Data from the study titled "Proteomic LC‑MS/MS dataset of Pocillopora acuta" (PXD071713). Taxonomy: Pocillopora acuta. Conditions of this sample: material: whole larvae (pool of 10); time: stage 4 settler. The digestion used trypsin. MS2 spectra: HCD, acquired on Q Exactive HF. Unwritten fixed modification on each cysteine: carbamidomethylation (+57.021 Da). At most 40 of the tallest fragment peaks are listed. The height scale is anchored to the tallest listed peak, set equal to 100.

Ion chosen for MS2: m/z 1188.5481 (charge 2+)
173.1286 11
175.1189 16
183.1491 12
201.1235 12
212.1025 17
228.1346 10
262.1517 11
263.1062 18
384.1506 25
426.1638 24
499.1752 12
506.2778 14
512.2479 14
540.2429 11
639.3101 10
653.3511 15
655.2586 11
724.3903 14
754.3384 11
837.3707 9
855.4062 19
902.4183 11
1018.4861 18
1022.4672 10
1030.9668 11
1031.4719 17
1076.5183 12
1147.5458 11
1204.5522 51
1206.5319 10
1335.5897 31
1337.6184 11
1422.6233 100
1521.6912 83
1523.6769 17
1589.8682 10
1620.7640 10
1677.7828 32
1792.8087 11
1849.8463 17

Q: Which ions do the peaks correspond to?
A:
mz,ion
173.1286,a2+
175.1189,y1+
201.1235,b2+
212.1025,internal PN
262.1517,y2+
384.1506,internal DPNG
506.2778,y4+
540.2429,internal PNGDGV
653.3511,y5+
837.3707,b9-H2O+
1018.4861,y8+
1030.9668,y19++
1031.4719,y19++ M+1
1204.5522,y10+
1335.5897,y11+
1422.6233,y12+
1521.6912,y13+
1620.7640,y14+
1677.7828,y15+
1792.8087,y16+
1849.8463,y17+

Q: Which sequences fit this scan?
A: TVDPNGDGVVSMGEYMAFMISR
Confidence: probable, 90%

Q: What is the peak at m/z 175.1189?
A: m/z 175.1189 is labelled y1+, which refers to the last residue (R), charge 1+.

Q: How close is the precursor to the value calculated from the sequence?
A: Against the calculated m/z of 1188.5371, the error is +9.3 ppm.